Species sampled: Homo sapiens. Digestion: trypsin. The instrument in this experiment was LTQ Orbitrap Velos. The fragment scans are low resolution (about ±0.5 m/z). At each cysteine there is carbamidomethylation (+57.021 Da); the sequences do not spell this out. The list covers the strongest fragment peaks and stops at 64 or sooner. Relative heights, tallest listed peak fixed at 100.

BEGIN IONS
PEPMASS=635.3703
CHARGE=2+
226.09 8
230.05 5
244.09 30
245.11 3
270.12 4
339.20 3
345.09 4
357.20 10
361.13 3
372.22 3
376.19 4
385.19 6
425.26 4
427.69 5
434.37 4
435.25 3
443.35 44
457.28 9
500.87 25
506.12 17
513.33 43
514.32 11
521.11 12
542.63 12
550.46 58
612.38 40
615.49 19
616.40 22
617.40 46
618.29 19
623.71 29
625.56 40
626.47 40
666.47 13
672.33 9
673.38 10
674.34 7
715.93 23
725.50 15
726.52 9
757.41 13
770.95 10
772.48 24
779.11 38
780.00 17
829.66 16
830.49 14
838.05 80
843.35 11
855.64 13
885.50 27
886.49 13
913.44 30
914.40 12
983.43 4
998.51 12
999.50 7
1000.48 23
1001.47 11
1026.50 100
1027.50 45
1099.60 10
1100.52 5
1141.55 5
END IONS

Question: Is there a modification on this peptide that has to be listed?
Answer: No.

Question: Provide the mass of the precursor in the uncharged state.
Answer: That works out to 1268.726 Da: (m/z − 1.00728) × 2.

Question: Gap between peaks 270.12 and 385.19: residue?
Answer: gap=115.07; residue=aspartate (D); residue mass=115.03

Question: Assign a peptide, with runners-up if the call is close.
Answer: {"GIVDCIVRIPK": "99%"}

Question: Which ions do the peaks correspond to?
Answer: b9 1026.50, y9(2+) 550.46, b9 iso1 1027.50, y7(2+) 443.35, y4 513.33, y5 612.38, prec-H2O(2+) 626.47, b8 913.44, y2 244.09, y7 885.50, y8(2+) 500.87, y8 1000.48, y6 725.50, y7 iso1 886.49, b7 757.41, a9 998.51, b8 iso1 914.40, y4 iso1 514.32, y8 iso1 1001.47, y3 357.20, y9 1099.60, y6 iso1 726.52, b8(2+) 457.28, y2-H2O 226.09, b4 385.19, y9 iso1 1100.52, b3 270.12, y8-NH3 983.43, y3-H2O 339.20

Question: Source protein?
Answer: ADP/ATP translocase 3 (SLC25A6, P12236), residues 53 to 63.

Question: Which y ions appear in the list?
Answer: y2, y3, y4, y5, y6, y7, y8 and y9.

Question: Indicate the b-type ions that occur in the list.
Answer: b3, b4, b7, b8 and b9.